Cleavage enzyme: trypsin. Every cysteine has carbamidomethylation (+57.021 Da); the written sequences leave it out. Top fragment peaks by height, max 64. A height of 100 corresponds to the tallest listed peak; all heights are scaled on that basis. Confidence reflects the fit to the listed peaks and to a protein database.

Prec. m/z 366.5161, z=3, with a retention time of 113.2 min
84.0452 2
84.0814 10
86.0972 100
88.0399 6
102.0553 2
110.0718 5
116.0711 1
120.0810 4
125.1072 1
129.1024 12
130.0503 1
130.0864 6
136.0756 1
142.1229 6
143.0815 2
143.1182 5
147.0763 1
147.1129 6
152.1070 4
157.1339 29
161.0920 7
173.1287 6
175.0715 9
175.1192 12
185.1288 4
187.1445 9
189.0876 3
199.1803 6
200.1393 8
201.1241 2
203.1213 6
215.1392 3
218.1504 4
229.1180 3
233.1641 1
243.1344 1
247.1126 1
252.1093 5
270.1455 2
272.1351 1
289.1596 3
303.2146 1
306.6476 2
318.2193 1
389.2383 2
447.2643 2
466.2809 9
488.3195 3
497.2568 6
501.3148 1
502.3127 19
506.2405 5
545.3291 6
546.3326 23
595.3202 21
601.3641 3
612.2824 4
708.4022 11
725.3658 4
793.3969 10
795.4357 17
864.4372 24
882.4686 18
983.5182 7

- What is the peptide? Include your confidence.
  1. DSGILDAHNR, probability 98%

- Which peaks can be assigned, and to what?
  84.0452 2 ?
84.0814 10 ?
86.0972 100 immonium L/I
88.0399 6 a(1)
102.0553 2 ?
110.0718 5 immonium H
116.0711 1 ?
120.0810 4 ?
125.1072 1 ?
129.1024 12 ?
130.0503 1 ?
130.0864 6 ?
136.0756 1 ?
142.1229 6 ?
143.0815 2 ?
143.1182 5 ?
147.0763 1 ?
147.1129 6 ?
152.1070 4 ?
157.1339 29 ?
161.0920 7 ?
173.1287 6 ?
175.0715 9 a(2)
175.1192 12 y(1)
185.1288 4 ?
187.1445 9 ?
189.0876 3 ?
199.1803 6 ?
200.1393 8 ?
201.1241 2 ?
203.1213 6 ?
215.1392 3 ?
218.1504 4 ?
229.1180 3 ?
233.1641 1 ?
243.1344 1 ?
247.1126 1 ?
252.1093 5 ?
270.1455 2 ?
272.1351 1 y(2)-NH3
289.1596 3 y(2)
303.2146 1 ?
306.6476 2 y(5)++
318.2193 1 ?
389.2383 2 ?
447.2643 2 ?
466.2809 9 ?
488.3195 3 ?
497.2568 6 y(4)
501.3148 1 ?
502.3127 19 ?
506.2405 5 ?
545.3291 6 ?
546.3326 23 ?
595.3202 21 ?
601.3641 3 ?
612.2824 4 y(5)
708.4022 11 ?
725.3658 4 y(6)
793.3969 10 ?
795.4357 17 ?
864.4372 24 ?
882.4686 18 ?
983.5182 7 ?

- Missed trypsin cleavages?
  No, none.

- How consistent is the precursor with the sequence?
  Using the theoretical m/z of 366.5160, one obtains an error of +0.3 ppm.

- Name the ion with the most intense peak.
  m/z 86.0972 represents immonium L/I, namely the immonium ion of leucine or isoleucine.

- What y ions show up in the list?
  y1, y2, y4, y5 and y6.